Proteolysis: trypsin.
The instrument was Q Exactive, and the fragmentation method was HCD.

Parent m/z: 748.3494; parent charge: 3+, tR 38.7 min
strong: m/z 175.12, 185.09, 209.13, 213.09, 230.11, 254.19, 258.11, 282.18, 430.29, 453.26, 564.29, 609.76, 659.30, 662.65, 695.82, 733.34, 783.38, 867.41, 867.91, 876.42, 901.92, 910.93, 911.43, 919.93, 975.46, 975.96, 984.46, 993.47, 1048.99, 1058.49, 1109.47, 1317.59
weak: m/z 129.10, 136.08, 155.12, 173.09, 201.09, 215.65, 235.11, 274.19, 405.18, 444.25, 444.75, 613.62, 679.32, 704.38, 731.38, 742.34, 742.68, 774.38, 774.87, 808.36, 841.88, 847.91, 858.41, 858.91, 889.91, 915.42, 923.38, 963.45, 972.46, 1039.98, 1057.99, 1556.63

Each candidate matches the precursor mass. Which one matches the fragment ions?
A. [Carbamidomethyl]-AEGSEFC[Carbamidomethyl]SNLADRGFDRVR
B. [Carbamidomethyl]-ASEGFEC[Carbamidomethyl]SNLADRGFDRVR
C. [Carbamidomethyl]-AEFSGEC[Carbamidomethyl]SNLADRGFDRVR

C - [Carbamidomethyl]-AEFSGEC[Carbamidomethyl]SNLADRGFDRVR.

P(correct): 0.85
Marked peaks:
230.11,a_2
258.11,b_2
993.47,y_17++
984.46,y_17-H2O++
911.43,y_16-NH3++
919.93,y_16++
910.93,y_16-H2O++
453.26,y_7++
876.42,y_15++
867.91,y_15-NH3++
430.29,y_3
662.65,y_17+++
867.41,y_15-H2O++
1058.49,y_18++ iso1
175.12,y_1
1048.99,y_18-H2O++
783.38,y_13++
1057.99,y_18++
774.87,y_13-NH3++
405.18,b_3
215.65,y_3++
774.38,y_13-H2O++
742.68,p-NH3+++
444.25,y_7-H2O++
274.19,y_2
847.91,y_14++
613.62,y_16+++
444.75,y_7-NH3++
235.11,internal-FS
742.34,p-H2O+++